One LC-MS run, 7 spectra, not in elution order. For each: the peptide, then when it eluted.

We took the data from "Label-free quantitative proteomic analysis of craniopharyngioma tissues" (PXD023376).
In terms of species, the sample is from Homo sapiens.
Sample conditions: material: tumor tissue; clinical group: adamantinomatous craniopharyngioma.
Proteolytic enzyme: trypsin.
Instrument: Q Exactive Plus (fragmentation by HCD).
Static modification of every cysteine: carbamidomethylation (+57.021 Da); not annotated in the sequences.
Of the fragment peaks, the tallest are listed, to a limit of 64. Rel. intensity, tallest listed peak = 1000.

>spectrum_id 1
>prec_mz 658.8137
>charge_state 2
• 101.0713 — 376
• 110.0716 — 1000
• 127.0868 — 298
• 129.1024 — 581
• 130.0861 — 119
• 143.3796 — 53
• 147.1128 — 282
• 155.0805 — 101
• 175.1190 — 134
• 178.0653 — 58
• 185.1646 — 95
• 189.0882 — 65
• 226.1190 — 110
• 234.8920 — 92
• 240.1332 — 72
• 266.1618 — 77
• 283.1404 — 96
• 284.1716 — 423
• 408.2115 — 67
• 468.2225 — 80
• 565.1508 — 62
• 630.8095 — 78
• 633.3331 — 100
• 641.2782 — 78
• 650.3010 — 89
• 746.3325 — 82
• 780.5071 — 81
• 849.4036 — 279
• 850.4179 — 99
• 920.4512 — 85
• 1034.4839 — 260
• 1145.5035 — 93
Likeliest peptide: GPQNATDSYVHK
Estimated confidence: very high
Peak labels:
* 147.1128 = y1
* 284.1716 = y2
* 633.3331 = y5
* 849.4036 = y7
* 920.4512 = y8
* 1034.4839 = y9
* 155.0805 = b2
* 283.1404 = b3
* 468.2225 = b5
* 129.1024 = y1-H2O
* 130.0861 = y1-NH3
* 266.1618 = y2-H2O
* 1145.5035 = y10-NH3
* 127.0868 = a2
* 650.3010 = precursor-NH3²⁺
* 226.1190 = int PQ
* 101.0713 = Imm-Q
* 110.0716 = Imm-H
RT: 20.0 min

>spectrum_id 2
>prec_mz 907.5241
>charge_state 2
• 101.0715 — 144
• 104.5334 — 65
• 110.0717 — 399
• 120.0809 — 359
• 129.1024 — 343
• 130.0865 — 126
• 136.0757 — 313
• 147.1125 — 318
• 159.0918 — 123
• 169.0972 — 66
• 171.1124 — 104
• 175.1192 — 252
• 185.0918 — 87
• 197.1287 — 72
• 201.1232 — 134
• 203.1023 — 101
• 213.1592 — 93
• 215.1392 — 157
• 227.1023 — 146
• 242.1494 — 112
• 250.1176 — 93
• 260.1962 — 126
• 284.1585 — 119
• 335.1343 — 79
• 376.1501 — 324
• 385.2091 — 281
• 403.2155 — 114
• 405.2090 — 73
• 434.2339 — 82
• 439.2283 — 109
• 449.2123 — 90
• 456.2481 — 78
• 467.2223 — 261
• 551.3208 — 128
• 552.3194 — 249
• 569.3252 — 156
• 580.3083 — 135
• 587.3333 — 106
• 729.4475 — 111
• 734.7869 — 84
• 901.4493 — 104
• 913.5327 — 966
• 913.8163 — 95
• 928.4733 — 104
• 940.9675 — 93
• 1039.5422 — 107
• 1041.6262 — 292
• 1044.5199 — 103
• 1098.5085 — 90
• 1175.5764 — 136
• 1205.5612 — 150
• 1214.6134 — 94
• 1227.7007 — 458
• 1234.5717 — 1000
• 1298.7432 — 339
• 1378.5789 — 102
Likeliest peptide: TTVTLAWKPSPTASLLK
Estimated confidence: very high
Peak labels:
* 147.1125 = y1
* 260.1962 = y2
* 729.4475 = y7
* 913.5327 = y9
* 1041.6262 = y10
* 1227.7007 = y11
* 1298.7432 = y12
* 203.1023 = b2
* 403.2155 = b4
* 587.3333 = b6
* 129.1024 = y1-H2O
* 130.0865 = y1-NH3
* 185.0918 = b2-H2O
* 284.1585 = b3-H2O
* 385.2091 = b4-H2O
* 569.3252 = b6-H2O
* 159.0918 = Imm-W
RT: 108.4 min

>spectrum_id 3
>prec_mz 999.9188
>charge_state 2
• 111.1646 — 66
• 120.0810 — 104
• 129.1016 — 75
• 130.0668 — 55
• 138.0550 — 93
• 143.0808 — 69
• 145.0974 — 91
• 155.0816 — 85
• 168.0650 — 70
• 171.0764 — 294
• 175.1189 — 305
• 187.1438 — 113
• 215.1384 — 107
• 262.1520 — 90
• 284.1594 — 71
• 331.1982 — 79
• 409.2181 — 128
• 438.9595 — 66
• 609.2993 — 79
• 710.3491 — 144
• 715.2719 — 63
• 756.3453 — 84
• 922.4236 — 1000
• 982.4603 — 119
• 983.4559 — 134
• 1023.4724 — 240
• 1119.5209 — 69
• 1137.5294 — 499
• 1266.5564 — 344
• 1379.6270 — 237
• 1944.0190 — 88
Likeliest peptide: TADDGCLENTPDTAEFSR
Estimated confidence: very high
Peak labels:
* 175.1189 = y1
* 262.1520 = y2
* 409.2181 = y3
* 609.2993 = y5
* 710.3491 = y6
* 922.4236 = y8
* 1023.4724 = y9
* 1137.5294 = y10
* 1266.5564 = y11
* 1379.6270 = y12
* 1119.5209 = y10-H2O
* 155.0816 = b2-H2O
* 715.2719 = b7-H2O
* 145.0974 = a2
* 120.0810 = Imm-F
RT: 70.2 min

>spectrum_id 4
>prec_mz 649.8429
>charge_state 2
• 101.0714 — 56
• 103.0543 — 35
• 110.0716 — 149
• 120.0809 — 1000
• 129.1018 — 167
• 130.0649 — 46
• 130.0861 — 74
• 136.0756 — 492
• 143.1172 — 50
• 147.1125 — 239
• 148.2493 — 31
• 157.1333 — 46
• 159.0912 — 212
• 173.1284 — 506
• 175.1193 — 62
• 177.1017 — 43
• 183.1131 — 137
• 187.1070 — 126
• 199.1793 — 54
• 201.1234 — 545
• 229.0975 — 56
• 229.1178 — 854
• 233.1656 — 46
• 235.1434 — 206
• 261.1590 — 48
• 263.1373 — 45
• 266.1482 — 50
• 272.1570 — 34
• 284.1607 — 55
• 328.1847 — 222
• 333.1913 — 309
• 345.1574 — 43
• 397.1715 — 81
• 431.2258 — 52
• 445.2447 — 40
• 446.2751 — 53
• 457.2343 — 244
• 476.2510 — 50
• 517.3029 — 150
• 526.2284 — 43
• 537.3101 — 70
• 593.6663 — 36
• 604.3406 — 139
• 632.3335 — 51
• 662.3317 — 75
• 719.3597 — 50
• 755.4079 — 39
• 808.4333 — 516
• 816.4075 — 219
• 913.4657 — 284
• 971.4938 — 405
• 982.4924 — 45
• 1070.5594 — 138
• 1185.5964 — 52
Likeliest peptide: IDVYGFSALWK
Estimated confidence: very high
Peak labels:
* 147.1125 = y1
* 333.1913 = y2
* 446.2751 = y3
* 604.3406 = y5
* 808.4333 = y7
* 971.4938 = y8
* 1070.5594 = y9
* 1185.5964 = y10
* 229.1178 = b2
* 328.1847 = b3
* 129.1018 = y1-H2O
* 130.0861 = y1-NH3
* 201.1234 = a2
* 235.1434 = int VY-CO
* 263.1373 = int VY
* 120.0809 = Imm-F
* 136.0756 = Imm-Y
* 159.0912 = Imm-W
RT: 173.4 min

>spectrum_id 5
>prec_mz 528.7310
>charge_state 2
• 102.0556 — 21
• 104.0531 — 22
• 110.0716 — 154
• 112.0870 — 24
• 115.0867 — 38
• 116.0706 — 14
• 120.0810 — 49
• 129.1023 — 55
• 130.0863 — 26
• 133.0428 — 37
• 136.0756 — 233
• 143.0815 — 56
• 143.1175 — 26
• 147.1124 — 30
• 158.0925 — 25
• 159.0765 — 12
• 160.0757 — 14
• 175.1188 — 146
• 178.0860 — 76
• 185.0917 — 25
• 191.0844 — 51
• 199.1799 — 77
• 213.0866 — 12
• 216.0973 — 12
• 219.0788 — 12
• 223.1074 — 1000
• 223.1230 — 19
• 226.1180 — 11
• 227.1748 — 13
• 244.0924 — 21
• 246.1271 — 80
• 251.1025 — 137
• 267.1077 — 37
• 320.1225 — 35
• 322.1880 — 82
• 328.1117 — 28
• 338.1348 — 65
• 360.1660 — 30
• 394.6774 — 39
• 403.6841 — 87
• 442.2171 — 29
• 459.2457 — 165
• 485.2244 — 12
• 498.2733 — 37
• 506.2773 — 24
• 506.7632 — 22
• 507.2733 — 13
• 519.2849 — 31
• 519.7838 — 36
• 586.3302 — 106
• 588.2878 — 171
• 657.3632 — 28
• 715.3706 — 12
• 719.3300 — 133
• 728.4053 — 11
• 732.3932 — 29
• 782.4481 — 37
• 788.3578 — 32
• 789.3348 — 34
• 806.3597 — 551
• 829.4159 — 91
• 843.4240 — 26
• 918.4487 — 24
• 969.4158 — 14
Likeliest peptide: SYSMEHFR
Estimated confidence: very high
Peak labels:
* 175.1188 = y1
* 322.1880 = y2
* 459.2457 = y3
* 588.2878 = y4
* 719.3300 = y5
* 360.1660 = y5²⁺
* 806.3597 = y6
* 403.6841 = y6²⁺
* 969.4158 = y7
* 251.1025 = b2
* 338.1348 = b3
* 158.0925 = y1-NH3
* 442.2171 = y3-NH3
* 788.3578 = y6-H2O
* 789.3348 = y6-NH3
* 394.6774 = y6-H2O²⁺
* 320.1225 = b3-H2O
* 223.1074 = a2
* 191.0844 = int SM-CO
* 219.0788 = int SM
* 267.1077 = int EH
* 102.0556 = Imm-E
* 104.0531 = Imm-M
* 110.0716 = Imm-H
* 112.0870 = Imm-R-NH3
* 120.0810 = Imm-F
* 136.0756 = Imm-Y
RT: 27.9 min

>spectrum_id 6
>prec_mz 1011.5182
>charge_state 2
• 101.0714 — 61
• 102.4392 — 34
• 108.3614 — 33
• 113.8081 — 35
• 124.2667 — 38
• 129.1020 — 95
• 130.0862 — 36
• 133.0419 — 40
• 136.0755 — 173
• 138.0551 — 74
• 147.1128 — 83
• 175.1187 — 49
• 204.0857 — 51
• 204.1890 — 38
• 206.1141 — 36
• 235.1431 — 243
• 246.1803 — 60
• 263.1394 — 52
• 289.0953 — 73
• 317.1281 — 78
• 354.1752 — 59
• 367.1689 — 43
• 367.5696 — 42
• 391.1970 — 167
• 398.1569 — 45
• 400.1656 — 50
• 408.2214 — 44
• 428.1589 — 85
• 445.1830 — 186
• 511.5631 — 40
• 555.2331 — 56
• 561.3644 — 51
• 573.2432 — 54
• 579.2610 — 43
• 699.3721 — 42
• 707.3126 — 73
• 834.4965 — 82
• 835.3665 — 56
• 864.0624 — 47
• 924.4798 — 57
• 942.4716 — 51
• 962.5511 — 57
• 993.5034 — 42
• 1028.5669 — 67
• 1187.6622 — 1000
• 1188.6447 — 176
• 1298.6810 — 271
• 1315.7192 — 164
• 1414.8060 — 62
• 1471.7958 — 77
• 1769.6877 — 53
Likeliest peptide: YVQCGVQPQQSSVTTIVK
Estimated confidence: very high
Peak labels:
* 147.1128 = y1
* 246.1803 = y2
* 561.3644 = y5
* 834.4965 = y8
* 962.5511 = y9
* 1187.6622 = y11
* 1315.7192 = y12
* 1414.8060 = y13
* 1471.7958 = y14
* 263.1394 = b2
* 391.1970 = b3
* 707.3126 = b6
* 835.3665 = b7
* 129.1020 = y1-H2O
* 130.0862 = y1-NH3
* 1298.6810 = y12-NH3
* 699.3721 = y13-NH3²⁺
* 235.1431 = a2
* 289.0953 = int QC
* 317.1281 = int CGV
* 354.1752 = int QPQ
* 445.1830 = int VQCG
* 101.0714 = Imm-Q
* 133.0419 = Imm-C(cam)
* 136.0755 = Imm-Y
RT: 65.3 min

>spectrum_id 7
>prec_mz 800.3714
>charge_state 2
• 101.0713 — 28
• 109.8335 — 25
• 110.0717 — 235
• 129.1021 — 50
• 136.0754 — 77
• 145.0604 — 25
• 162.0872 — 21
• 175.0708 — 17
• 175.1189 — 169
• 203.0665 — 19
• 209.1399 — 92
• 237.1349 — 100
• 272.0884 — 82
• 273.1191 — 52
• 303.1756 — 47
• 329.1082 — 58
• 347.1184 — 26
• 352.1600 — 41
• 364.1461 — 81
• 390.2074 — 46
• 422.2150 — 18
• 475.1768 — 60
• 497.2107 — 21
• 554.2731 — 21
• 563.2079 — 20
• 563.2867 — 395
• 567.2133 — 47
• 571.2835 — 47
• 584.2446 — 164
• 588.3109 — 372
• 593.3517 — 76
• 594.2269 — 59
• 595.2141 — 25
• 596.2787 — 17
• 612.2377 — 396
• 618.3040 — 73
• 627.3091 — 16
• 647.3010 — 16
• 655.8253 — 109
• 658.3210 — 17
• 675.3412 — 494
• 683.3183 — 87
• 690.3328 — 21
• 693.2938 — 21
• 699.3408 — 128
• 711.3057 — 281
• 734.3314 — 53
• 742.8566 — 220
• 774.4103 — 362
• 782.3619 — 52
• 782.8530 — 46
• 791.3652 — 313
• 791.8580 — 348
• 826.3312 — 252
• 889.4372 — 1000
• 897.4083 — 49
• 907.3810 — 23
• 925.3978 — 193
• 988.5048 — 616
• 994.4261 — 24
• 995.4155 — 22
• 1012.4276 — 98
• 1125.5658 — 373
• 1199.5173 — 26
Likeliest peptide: DSSGQHVDVSPTSQR
Estimated confidence: very high
Peak labels:
* 175.1189 = y1
* 303.1756 = y2
* 390.2074 = y3
* 588.3109 = y5
* 675.3412 = y6
* 774.4103 = y7
* 889.4372 = y8
* 988.5048 = y9
* 1125.5658 = y10
* 563.2867 = y10²⁺
* 627.3091 = y11²⁺
* 655.8253 = y12²⁺
* 699.3408 = y13²⁺
* 742.8566 = y14²⁺
* 203.0665 = b2
* 347.1184 = b4
* 475.1768 = b5
* 612.2377 = b6
* 711.3057 = b7
* 826.3312 = b8
* 925.3978 = b9
* 1012.4276 = b10
* 571.2835 = y5-NH3
* 658.3210 = y6-NH3
* 554.2731 = y10-H2O²⁺
* 618.3040 = y11-H2O²⁺
* 690.3328 = y13-H2O²⁺
* 272.0884 = b3-H2O
* 329.1082 = b4-H2O
* 594.2269 = b6-H2O
* 595.2141 = b6-NH3
* 693.2938 = b7-H2O
* 907.3810 = b9-H2O
* 994.4261 = b10-H2O
* 995.4155 = b10-NH3
* 175.0708 = a2
* 584.2446 = a6
* 897.4083 = a9
* 791.3652 = precursor-H2O²⁺
* 791.8580 = precursor-NH3²⁺
* 145.0604 = int SG
* 209.1399 = int HV-CO
* 237.1349 = int HV
* 273.1191 = int SGQ
* 352.1600 = int HVD
* 422.2150 = int GQHV
* 101.0713 = Imm-Q
* 110.0717 = Imm-H
RT: 21.6 min